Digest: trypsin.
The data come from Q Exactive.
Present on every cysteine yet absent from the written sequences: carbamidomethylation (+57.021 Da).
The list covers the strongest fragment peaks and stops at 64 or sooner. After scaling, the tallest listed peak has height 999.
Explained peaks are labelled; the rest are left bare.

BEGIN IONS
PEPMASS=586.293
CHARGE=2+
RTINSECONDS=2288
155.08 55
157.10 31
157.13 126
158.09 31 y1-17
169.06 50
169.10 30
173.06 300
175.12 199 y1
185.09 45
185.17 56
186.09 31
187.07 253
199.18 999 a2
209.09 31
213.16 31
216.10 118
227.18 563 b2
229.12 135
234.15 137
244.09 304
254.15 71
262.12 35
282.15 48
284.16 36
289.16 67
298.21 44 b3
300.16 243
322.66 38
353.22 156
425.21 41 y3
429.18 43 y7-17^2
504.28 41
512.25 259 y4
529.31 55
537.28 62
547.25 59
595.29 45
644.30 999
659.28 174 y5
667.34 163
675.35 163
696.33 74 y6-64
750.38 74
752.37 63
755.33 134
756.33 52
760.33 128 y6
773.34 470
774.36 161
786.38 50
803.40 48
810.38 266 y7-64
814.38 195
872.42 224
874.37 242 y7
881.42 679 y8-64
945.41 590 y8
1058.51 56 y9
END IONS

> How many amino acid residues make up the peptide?
10 residues.

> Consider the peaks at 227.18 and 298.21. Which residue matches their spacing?
The interval measures 71.03 and matches alanine (A), residue mass 71.04.

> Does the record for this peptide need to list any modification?
Yes, the following: oxidation on M6.

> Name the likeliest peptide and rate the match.
LLANTM(+15.99)SSYR, 0.99

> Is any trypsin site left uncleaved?
Missed sites: 0.

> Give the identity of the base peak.
The peak at m/z 199.18 is a2: the first 2 residues (LL), charge 1+, minus CO.